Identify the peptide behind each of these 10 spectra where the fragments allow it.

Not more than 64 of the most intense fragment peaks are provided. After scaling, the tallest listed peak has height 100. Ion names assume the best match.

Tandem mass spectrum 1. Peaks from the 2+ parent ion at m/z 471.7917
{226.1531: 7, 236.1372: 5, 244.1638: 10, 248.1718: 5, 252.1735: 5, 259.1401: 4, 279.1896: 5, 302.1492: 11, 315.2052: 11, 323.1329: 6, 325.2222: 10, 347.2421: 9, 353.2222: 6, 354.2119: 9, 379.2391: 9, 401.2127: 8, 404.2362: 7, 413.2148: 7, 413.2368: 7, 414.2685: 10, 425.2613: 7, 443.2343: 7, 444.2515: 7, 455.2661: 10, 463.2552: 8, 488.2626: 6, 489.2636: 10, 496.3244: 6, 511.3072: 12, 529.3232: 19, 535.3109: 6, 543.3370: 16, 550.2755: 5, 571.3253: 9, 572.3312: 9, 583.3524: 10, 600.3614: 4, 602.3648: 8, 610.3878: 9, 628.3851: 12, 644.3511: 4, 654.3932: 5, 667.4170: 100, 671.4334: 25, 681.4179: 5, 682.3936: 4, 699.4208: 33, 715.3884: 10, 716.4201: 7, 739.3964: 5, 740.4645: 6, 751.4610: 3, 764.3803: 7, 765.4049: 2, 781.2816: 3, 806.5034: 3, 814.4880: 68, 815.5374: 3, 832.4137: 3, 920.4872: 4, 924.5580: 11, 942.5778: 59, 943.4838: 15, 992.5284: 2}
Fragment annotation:
y2 +PK 244.1638
y3 +A 315.2052
y4 +V 414.2685
y6 +PV 610.3878
y7 +G 667.4170
y8 +F 814.4880
b5 529.3232
b6 +V 628.3851
b7 +A 699.4208
b2-NH3 259.1401
b4-NH3 413.2148
b5-H2O 511.3072
b7-H2O 681.4179
b7-NH3 682.3936
a2 248.1718
prec 942.5778
int FGP 302.1492
int GPVV 353.2222
Peptide call: KFGPVVAPK - very strong

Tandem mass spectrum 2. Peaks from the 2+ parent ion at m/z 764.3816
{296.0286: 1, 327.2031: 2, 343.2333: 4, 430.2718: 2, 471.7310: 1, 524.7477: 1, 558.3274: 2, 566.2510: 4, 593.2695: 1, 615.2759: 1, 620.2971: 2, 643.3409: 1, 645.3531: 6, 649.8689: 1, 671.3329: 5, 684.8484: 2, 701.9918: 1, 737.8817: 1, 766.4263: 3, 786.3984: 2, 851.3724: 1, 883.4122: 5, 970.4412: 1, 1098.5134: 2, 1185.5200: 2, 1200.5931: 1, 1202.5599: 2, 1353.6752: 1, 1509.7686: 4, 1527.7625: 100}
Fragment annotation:
y3 +PVK 343.2333
y4 +S 430.2718
y5 +Q 558.3274
y6 +S 645.3531
b6 671.3329
b8 +PN(+0.98) 883.4122
b9 +S 970.4412
b10 +Q 1098.5134
b11 +S 1185.5200
b11(2+) 593.2695
prec 1527.7625
Peptide call: GLRPSC(+57.02)PN(+0.98)SQSPVK - strong

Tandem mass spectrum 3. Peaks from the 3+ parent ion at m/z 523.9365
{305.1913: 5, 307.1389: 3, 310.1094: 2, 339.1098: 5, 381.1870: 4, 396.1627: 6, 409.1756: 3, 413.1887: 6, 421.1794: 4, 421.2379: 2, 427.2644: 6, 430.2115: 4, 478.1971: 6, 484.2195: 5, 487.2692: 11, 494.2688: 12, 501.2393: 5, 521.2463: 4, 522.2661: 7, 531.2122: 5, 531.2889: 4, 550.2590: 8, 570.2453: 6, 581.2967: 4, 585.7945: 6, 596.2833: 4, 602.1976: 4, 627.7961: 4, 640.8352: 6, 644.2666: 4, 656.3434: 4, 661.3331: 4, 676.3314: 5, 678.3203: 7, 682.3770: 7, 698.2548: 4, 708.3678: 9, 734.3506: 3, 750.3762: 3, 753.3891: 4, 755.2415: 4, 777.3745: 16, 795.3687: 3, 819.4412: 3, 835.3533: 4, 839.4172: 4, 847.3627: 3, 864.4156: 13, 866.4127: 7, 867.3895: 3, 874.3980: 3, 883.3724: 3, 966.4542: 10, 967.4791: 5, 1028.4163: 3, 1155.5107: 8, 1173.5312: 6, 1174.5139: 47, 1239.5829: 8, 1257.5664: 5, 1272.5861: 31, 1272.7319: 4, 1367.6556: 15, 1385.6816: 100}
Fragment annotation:
y2 +C(+57.02)K 307.1389
y5 +EEL 678.3203
y6 +V 777.3745
y7 +S 864.4156
y8(2+) +H 501.2393
y10 +DG 1173.5312
y11 +V 1272.5861
y12 +I 1385.6816
y9-NH3(2+) 521.2463
y10-H2O 1155.5107
y11-H2O(2+) 627.7961
y12-H2O 1367.6556
int GHSV 381.1870
Peptide call: AIIVDGHSVEELC(+57.02)K - very strong

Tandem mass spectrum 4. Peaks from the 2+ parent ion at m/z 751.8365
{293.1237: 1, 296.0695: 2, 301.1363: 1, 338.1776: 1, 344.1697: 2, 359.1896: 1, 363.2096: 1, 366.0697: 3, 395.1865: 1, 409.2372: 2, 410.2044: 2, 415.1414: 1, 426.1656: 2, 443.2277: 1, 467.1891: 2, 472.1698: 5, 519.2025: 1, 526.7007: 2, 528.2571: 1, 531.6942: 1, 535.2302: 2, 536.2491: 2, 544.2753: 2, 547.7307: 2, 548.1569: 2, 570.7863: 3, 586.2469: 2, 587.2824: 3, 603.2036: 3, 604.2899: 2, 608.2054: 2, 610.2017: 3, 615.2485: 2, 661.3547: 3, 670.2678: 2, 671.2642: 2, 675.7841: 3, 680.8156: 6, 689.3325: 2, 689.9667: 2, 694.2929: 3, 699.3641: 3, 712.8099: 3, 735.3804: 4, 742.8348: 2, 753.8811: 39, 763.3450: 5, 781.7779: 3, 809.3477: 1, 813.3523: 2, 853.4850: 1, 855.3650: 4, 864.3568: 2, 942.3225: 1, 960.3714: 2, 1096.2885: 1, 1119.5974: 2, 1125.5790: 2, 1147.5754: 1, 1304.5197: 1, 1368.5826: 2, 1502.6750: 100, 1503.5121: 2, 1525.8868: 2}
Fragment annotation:
y3 +YVK 409.2372
y8 855.3650
b2 +(+26.02)-HE 293.1237
b4 +QN 535.2302
b6 +ID 763.3450
b9(2+) +C(+57.02)GG 519.2025
b12-NH3(2+) 670.2678
prec-H2O(2+) 742.8348
prec 1502.6750
Peptide call: (+26.02)-HEQNIDC(+57.02)GGGYVK - very weak

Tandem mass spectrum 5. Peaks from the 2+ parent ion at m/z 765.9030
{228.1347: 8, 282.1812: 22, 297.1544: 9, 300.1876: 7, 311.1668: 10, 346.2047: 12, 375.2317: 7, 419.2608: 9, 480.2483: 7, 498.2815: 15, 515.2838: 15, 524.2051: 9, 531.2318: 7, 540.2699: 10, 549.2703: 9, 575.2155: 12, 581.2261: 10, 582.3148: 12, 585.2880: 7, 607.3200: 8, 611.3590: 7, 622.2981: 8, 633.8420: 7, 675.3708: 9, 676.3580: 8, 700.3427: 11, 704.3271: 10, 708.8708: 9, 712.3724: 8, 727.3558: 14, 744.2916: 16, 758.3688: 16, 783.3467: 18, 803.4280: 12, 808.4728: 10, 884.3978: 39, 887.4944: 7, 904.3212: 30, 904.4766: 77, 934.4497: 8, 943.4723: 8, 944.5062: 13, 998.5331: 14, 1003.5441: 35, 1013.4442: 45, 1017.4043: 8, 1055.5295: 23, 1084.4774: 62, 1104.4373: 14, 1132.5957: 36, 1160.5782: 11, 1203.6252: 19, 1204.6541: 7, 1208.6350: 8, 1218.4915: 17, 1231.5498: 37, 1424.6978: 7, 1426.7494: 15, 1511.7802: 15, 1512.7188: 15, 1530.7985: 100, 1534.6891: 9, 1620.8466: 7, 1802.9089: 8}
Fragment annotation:
y6 675.3708
y7 +Q 803.4280
y8 +T 904.4766
y9 +V 1003.5441
y10 +E 1132.5957
y11 +A 1203.6252
b9 943.4723
prec 1530.7985
Peptide call: LN(+0.98)VAEVTQSEIAQK - strong

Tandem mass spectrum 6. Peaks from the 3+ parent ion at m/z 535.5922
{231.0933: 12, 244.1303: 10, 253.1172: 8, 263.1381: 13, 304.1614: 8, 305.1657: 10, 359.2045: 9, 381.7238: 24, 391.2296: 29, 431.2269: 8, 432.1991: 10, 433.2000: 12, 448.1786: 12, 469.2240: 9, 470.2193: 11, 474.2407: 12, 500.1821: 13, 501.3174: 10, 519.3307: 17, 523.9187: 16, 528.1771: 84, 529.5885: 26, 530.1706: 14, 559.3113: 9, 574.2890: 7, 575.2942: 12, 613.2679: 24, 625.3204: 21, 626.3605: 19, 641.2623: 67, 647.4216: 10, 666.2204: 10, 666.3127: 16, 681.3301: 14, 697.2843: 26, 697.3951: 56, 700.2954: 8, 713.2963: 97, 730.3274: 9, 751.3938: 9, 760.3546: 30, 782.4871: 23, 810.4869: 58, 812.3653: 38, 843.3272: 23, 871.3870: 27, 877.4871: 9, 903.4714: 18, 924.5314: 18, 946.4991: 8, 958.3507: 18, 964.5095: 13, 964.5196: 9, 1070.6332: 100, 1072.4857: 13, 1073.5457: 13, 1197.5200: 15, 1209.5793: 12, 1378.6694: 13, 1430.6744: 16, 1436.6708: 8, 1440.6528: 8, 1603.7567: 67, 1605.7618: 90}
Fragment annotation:
y3 +PFK 391.2296
y4 +K 519.3307
y5 +K 647.4216
y6(2+) +D 381.7238
y7 +D 877.4871
y8 +S 964.5095
y11(2+) +DGL 625.3204
b5 528.1771
b6 +L 641.2623
b8 +SD 843.3272
b9 +D 958.3507
y4-H2O 501.3174
y8-H2O 946.4991
y8-NH3(2+) 474.2407
b11-NH3 1197.5200
b13-H2O 1440.6528
a5 500.1821
a6 613.2679
prec-H2O(3+) 529.5885
Peptide call: M(+15.99)PE(-18.01)DGLSDDKKPFK - moderate or M(+15.99)PED(-18.01)GLSDDKKPFK - very weak or MP(+15.99)E(-18.01)DGLSDDKKPFK - very weak
The fragments leave the site open.

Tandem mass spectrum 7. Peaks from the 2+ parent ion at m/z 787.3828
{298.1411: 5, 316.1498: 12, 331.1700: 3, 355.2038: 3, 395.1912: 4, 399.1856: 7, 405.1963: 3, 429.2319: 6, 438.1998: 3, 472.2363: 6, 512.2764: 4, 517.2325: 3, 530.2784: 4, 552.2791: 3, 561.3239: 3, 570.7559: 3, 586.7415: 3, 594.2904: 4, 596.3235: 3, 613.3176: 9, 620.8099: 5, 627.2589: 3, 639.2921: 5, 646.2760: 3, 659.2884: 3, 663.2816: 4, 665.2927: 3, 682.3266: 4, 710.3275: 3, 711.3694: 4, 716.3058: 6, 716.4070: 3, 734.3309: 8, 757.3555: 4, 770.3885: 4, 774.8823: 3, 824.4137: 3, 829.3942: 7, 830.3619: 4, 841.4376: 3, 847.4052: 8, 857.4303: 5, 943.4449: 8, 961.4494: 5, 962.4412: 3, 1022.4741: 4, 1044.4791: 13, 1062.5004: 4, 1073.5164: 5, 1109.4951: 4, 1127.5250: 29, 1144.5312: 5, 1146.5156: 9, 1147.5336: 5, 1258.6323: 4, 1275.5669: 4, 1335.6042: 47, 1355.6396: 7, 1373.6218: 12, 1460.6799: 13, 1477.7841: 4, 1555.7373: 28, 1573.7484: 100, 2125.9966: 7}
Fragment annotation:
y3 +EEK 405.1963
y5 +EE 663.2816
y6 +A 734.3309
y7 +L 847.4052
y8 +N 961.4494
y9 +T(-18.01) 1044.4791
y11 +LT 1258.6323
y12 +D 1373.6218
y13 +S 1460.6799
b3 +ISD 316.1498
b4 +L 429.2319
b5 +T 530.2784
b6 +T(-18.01) 613.3176
y6-H2O 716.3058
y7-H2O 829.3942
y7-NH3 830.3619
y8-H2O 943.4449
y10-H2O 1127.5250
y11-H2O(2+) 620.8099
y12-H2O 1355.6396
b3-H2O 298.1411
b5-H2O 512.2764
b7-NH3 710.3275
prec 1573.7484
Peptide call: ISDLTT(-18.01)NLAEEEEK - moderate

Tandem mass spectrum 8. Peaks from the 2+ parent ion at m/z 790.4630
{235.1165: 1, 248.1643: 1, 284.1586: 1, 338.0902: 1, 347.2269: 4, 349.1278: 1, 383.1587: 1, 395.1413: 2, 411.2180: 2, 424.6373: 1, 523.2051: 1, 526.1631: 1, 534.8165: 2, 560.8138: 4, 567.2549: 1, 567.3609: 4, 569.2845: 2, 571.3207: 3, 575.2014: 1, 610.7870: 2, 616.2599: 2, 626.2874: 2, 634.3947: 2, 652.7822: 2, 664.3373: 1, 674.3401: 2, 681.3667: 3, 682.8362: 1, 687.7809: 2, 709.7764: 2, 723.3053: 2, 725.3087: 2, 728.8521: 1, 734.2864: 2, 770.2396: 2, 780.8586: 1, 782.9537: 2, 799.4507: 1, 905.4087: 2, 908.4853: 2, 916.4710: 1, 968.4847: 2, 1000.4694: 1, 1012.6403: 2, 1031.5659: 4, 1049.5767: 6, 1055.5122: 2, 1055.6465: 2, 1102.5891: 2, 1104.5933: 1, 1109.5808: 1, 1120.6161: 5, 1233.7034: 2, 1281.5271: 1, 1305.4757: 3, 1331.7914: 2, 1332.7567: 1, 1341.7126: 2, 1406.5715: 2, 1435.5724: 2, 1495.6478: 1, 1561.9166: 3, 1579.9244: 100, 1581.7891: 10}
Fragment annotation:
y2 +TK 248.1643
y3 +V 347.2269
y10 1012.6403
b6 681.3667
b10 1049.5767
b11 +A 1120.6161
b11(2+) 560.8138
b12 +I 1233.7034
b13 +V 1332.7567
b6-NH3 664.3373
b10-H2O 1031.5659
b11-H2O 1102.5891
prec 1579.9244
Peptide call: ARPQDLGPTIAIVTK - moderate

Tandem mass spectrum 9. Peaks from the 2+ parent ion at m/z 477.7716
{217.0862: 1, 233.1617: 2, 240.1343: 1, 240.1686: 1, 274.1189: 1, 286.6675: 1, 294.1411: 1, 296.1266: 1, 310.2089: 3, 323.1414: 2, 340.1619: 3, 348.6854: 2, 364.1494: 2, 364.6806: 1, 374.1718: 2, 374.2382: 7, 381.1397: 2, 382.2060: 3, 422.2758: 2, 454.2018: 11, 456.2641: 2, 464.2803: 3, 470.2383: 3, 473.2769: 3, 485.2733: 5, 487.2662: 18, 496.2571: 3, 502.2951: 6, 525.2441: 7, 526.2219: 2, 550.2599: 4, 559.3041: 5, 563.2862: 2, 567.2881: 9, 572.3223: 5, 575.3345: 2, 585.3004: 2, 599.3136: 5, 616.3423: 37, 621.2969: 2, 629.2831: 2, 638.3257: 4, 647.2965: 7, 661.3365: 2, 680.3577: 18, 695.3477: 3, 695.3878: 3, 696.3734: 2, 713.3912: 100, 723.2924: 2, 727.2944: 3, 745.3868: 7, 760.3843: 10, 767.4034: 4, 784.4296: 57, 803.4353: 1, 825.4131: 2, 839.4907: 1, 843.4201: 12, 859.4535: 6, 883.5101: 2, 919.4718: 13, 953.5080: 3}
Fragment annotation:
y3 +NLK 374.2382
y4 +Q 502.2951
y5 +N 616.3423
y6 +P 713.3912
y7 +A 784.4296
y8 +V 883.5101
b7 695.3477
y4-NH3 485.2733
y5-NH3 599.3136
y6-NH3 696.3734
y6-NH3(2+) 348.6854
y7-NH3 767.4034
b6-H2O 563.2862
int PNQ 340.1619
int VAPN 382.2060
int PNQN 454.2018
int NQNL 470.2383
int PNQNL 567.2881
Peptide call: AVAPNQNLK - very strong

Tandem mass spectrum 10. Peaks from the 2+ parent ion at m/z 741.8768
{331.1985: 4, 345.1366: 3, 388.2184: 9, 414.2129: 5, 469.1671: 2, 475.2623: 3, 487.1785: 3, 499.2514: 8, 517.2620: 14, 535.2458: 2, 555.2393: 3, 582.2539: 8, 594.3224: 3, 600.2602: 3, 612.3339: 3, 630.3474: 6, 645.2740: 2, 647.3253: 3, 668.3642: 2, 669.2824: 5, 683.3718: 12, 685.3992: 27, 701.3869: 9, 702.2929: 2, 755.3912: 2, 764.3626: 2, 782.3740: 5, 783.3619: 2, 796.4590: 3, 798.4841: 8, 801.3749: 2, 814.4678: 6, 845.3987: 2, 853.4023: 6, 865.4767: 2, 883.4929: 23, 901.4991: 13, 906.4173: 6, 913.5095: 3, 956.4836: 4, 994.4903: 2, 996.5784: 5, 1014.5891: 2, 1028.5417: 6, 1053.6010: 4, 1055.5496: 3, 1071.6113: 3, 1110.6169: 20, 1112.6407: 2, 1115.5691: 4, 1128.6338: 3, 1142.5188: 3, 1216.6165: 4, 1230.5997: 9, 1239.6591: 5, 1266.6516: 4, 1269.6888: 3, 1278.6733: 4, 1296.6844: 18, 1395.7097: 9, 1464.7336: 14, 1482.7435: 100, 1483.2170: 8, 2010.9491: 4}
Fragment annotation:
y3 +PSK 331.1985
y4 +G 388.2184
y5 +E 517.2620
y6 +I 630.3474
y7 +A 701.3869
y8 +L 814.4678
y9 +S(-18.01) 883.4929
y10 +L 996.5784
y11 +G 1053.6010
y12 +G 1110.6169
y13 +E 1239.6591
y14 +G 1296.6844
b6 487.1785
b7 +L 600.2602
b8 +S(-18.01) 669.2824
b9 +L 782.3740
b10 +A 853.4023
y5-H2O 499.2514
y6-H2O 612.3339
y7-H2O 683.3718
y8-H2O 796.4590
y9-H2O 865.4767
y14-H2O 1278.6733
b6-H2O 469.1671
b7-H2O 582.2539
b9-H2O 764.3626
prec 1482.7435
Peptide call: DAGEGGLS(-18.01)LAIEGPSK - strong

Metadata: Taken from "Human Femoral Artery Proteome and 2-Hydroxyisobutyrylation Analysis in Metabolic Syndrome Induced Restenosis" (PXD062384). Organism(s): Homo sapiens. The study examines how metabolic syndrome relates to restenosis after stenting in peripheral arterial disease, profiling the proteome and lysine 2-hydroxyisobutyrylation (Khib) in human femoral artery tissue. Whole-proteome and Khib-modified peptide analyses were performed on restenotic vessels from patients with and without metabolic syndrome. Digestion: trypsin. MS instrument: timsTOF Pro. Where isotope peaks gave a fragment's charge, it was converted to its singly charged m/z.